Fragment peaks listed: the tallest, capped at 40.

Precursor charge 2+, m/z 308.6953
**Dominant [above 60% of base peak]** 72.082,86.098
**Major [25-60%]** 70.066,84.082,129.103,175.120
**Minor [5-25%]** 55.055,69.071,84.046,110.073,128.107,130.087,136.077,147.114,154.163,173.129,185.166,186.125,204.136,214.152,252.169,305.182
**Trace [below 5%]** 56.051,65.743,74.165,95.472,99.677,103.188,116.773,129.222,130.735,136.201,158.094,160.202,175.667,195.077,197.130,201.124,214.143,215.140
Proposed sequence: no confident match
Observed mass: 615.376 Da

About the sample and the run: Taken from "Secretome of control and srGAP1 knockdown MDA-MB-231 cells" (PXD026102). Material from Homo sapiens was analysed. Recorded for this sample: strain: MDA-MB-231; material: conditioned medium (secretome); health: breast cancer; time: 48 h conditioning. Digestion: trypsin. The instrument in this experiment was Q Exactive HF.